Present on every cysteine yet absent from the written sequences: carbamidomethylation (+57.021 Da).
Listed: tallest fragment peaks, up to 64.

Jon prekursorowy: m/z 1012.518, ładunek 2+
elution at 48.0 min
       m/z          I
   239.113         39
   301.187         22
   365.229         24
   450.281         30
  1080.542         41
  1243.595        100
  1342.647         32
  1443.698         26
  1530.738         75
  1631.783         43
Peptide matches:
1. VGVHTSTVYGEFAPEFRK, 90%
Elemental formula: C93H138N24O27; Calculated mass: 2023.0163 Da; Intensity explained: 89%; Bonds covered: 7 of 17; From protein: Oxygen-dependent coproporphyrinogen-III oxidase (hemF, A0A1I7MYA0); Observed mass: 2023.021 Da; Order not fixed by the main ion series: V1-H4, G10-E15, F16-K18
Peak annotations: 450.281 y3; 1080.542 y9; 1243.595 y10; 1342.647 y11; 1443.698 y12; 1530.738 y13; 1631.783 y14; 239.113 HT internal

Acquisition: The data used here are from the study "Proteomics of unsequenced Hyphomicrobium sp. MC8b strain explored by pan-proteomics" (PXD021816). This sample is of Hyphomicrobium sp. MC8b origin. The sample: strain: MC8b; material: cells; medium: mineral minimal medium; time: exponential phase; genome: PRJEB40967. Proteolytic enzyme: trypsin. MS/MS acquired on Q Exactive HF.